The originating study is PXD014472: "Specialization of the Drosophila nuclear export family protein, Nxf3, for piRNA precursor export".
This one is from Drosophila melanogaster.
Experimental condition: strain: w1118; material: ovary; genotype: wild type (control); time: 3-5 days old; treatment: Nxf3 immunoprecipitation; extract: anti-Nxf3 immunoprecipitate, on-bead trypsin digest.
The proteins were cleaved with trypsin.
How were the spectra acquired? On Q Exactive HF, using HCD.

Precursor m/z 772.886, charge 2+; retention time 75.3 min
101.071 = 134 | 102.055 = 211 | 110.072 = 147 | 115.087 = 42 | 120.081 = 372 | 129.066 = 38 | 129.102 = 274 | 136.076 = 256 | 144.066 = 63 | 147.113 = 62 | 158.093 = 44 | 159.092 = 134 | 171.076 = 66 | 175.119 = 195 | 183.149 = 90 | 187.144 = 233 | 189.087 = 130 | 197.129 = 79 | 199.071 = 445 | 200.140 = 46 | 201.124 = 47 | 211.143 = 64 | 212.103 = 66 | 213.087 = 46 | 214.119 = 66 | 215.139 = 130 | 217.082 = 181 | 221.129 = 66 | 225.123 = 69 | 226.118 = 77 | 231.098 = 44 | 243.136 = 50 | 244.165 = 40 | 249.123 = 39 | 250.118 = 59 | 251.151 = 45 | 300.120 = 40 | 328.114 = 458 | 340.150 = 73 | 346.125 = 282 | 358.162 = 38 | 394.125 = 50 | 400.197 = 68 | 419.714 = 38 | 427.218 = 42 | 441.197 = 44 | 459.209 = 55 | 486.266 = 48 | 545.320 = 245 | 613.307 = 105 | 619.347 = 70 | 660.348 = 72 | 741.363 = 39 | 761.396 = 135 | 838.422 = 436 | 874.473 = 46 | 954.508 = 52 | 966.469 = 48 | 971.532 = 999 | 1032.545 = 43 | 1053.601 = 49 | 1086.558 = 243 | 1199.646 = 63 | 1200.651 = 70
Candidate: DTELDPLTDWLAR
Estimated confidence: almost certain, 99%
Mods: none
Share of listed intensity explained: 63%
Cleavages seen: 9 of 12
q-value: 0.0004
Precursor neutral mass: 1543.757 Da
Assigned peaks: 175.119 [y1], 545.320 [y4], 660.348 [y5], 761.396 [y6], 874.473 [y7], 971.532 [y8], 486.266 [y8(2+)], 1086.558 [y9], 1199.646 [y10], 217.082 [b2], 346.125 [b3], 459.209 [b4], 158.093 [y1-17], 954.508 [y8-17], 199.071 [b2-18], 328.114 [b3-18], 441.197 [b4-18], 189.087 [a2], 183.149 [internal PL-28], 187.144 [internal LT-28], 197.129 [internal LT-18], 211.143 [internal PL], 213.087 [internal DP], 215.139 [internal LT], 225.123 [internal EL-18], 231.098 [internal TE], 243.136 [internal EL], 340.150 [internal ELD-18], 358.162 [internal ELD], 427.218 [internal DPLT], 102.055 [immonium E], 159.092 [immonium W], 1200.651 [y10 13C]